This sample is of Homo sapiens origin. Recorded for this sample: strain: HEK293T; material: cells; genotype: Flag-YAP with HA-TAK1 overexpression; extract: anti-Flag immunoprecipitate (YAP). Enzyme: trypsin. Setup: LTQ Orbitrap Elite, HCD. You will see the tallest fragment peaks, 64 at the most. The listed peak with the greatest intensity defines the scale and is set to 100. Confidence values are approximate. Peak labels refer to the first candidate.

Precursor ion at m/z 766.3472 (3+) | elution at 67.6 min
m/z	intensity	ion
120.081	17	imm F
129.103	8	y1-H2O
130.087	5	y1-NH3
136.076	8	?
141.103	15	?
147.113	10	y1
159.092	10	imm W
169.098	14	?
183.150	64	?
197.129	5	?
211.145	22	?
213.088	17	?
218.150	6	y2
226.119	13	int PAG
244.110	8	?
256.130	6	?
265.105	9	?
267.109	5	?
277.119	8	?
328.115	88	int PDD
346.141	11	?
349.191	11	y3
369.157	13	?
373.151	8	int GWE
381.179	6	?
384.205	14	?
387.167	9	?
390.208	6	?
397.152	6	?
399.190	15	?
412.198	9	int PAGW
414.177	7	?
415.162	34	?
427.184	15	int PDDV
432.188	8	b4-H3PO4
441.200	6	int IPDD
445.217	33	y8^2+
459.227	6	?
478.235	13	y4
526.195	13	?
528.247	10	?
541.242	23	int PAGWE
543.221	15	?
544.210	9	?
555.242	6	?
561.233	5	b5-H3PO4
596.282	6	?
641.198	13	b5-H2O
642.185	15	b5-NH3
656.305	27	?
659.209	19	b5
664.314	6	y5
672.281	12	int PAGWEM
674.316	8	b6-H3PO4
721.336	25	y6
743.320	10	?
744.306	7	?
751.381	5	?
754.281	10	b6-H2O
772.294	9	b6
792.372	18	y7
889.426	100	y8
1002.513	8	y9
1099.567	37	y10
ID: QS(ph)SFEIPDDVPLPAGWEMAK
Probability: 55%
Other contenders: QSS(ph)FEIPDDVPLPAGWEMAK (45%)
The peaks do not settle the modification site.
From protein: Transcriptional coactivator YAP1 (YAP1, P46937); Protein positions: 162-181; Protein's organism: Homo sapiens; Measured neutral mass: 2296.020 Da